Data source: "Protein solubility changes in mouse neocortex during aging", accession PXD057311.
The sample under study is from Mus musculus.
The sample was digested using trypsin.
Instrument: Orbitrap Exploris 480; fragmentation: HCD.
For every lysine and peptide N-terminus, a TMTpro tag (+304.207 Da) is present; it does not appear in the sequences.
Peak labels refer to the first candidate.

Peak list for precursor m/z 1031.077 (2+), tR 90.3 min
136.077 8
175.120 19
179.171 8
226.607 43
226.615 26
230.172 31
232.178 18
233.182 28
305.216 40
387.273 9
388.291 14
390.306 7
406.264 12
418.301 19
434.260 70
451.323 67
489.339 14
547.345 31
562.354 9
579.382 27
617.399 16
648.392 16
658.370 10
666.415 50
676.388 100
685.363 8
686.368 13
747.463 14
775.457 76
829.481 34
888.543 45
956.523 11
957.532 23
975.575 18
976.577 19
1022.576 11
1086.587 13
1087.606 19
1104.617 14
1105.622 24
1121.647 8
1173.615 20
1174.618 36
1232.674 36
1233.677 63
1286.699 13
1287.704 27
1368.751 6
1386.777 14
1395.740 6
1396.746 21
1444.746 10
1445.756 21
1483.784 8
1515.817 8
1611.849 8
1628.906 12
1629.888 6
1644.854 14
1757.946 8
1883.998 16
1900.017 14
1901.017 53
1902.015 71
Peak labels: y1 at 451.323 | y2 at 579.382 | y3 at 666.415 | y4 at 829.481 | y5 at 957.532 | y6 at 1086.587 | y7 at 1173.615 | y8 at 1286.699 | b1 at 434.260 | b2 at 547.345 | b3 at 676.388 | b4 at 775.457 | b5 at 888.543 | b6 at 975.575 | b7 at 1104.617 | b8 at 1232.674 | b9 at 1395.740 | y2-NH3 at 562.354 | y9-NH3 at 1368.751 | a1 at 406.264 | a3 at 648.392 | a4 at 747.463 | imm. Y at 136.077 | whole tag at 305.216 | b6 13C at 976.577
Peptide call: ELEVLSEQYSQK
How sure: firm, 99%
Calculated monoisotopic mass: 2060.1287 Da | Explained intensity: 50% | Bond coverage: 11 of 11 | Protein: Myosin phosphatase Rho-interacting protein (Mprip, P97434) | Taxon: Mus musculus | Order not shown by the fragments: none